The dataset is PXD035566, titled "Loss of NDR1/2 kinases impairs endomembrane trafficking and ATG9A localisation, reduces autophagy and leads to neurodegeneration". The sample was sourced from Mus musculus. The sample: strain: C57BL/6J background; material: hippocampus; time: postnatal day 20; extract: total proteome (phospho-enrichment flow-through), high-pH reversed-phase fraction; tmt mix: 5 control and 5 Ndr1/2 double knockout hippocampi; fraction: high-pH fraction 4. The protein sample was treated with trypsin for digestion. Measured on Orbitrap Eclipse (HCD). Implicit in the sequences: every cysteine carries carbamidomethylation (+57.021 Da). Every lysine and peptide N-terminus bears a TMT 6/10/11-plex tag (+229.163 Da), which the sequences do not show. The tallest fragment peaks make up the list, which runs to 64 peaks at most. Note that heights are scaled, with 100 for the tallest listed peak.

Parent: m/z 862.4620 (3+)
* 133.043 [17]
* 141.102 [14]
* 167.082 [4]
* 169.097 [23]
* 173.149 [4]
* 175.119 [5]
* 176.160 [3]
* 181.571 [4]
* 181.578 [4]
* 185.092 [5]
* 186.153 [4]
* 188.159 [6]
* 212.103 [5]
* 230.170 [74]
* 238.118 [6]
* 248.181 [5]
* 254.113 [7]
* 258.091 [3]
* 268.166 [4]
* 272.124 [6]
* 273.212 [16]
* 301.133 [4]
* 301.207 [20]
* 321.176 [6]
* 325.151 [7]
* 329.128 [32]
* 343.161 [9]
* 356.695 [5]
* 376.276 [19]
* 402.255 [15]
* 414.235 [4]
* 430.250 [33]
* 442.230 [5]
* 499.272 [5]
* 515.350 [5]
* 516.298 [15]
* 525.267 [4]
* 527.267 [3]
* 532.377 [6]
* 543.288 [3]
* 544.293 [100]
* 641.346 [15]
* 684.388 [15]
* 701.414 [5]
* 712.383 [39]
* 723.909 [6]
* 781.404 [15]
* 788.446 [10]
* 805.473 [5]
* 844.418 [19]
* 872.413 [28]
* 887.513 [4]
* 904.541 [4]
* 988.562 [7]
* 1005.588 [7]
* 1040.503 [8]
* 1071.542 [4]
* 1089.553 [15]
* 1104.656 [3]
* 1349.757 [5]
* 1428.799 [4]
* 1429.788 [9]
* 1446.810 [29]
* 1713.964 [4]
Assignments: Imm-C(cam) 133.043; internal PA-CO 141.102; internal PS-H2O 167.082; internal PA 169.097; internal PS 185.092; internal NP 212.103; intact tag 230.170; internal PSS-H2O 254.113; internal CP 258.091; internal PAV 268.166; internal PSS 272.124; a1 273.212; b1 301.207; internal PAC 329.128; internal PSSA 343.161; y1 376.276; a2 402.255; b2 430.250; internal PSSAV 442.230; y2-NH3 515.350; a3 516.298; b3-NH3 527.267; y2 532.377; b3 544.293; b4 641.346; a5 684.388; y4-NH3 701.414; b5 712.383; y12(2+) 723.909; y5-NH3 788.446; y5 805.473; a6 844.418; b6 872.413; y6-NH3 887.513; y6 904.541; y7-NH3 988.562; y7 1005.588; b8 1040.503; y8 1104.656; y11 1349.757; y12-H2O 1428.799; y12-NH3 1429.788; y12 1446.810; y15 1713.964
Top hit: AENPACPAVPSSAVTVSGERK
Estimated confidence: 99%
PTMs: only the fixed ones; Chemical formula: C104[13C]8H187N29[15N]2O36S; Intensity explained: 86%; Bond coverage: 15 of 20; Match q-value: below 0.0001; Organism: Mus musculus; Order not shown by the fragments: P7-A8, S11-A13, S17-E19